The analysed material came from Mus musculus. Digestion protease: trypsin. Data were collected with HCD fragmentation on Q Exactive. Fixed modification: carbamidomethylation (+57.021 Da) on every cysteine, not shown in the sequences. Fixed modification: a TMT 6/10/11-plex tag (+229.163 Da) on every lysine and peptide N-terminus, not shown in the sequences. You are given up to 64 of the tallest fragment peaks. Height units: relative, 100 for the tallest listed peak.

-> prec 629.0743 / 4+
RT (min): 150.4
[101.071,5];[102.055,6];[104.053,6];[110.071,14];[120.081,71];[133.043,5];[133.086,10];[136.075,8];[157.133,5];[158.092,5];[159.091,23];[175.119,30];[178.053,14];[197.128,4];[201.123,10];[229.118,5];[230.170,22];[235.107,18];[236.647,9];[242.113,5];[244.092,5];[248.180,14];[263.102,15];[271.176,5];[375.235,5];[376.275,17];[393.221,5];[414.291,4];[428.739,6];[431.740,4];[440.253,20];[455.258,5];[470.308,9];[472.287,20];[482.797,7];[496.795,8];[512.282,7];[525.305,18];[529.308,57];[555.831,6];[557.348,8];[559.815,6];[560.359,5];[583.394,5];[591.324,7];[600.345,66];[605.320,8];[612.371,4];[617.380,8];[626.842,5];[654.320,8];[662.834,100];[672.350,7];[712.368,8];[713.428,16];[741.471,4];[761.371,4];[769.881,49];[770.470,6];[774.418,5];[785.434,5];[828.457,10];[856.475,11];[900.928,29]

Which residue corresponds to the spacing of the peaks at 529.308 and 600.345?
A difference of 71.037 is observed; it matches alanine (A), residue mass 71.037.

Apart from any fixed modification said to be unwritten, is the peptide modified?
No, nothing to report.

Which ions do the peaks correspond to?
imm. E (102.055) | imm. H (110.071) | imm. F (120.081) | imm. C(cam) (133.043) | y1-NH3 (158.092) | y1 (175.119) | internal-SI (201.123) | internal-DI (229.118) | whole tag (230.170) | internal-DF-CO (235.107) | y4++ (236.647) | internal-GPS (242.113) | internal-DF (263.102) | y2-NH3 (271.176) | y3 (375.235) | b5-NH3++ (431.740) | b5++ (440.253) | y4-NH3 (455.258) | y4 (472.287) | b6++ (496.795) | y5-NH3 (512.282) | b7++ (525.305) | y5 (529.308) | y6 (600.345) | b8++ (605.320) | b9-NH3++ (654.320) | b9++ (662.834) | b10++ (712.368) | y7 (713.428) | b11-NH3++ (761.371) | b11++ (769.881) | y8 (828.457) | b13++ (900.928)

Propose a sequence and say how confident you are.
REHINLGCDVDFDIAGPSIR - 0.99

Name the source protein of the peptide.
Non-selective voltage-gated ion channel VDAC1 (Vdac1, Q60932), residues 133 to 152.

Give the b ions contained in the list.
b5, b6, b7, b8, b9, b10, b11 and b13.

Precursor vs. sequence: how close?
The calculated m/z comes out at 629.0747, for an error of -0.6 ppm.

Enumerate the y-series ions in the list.
y1, y3, y4, y5, y6, y7 and y8.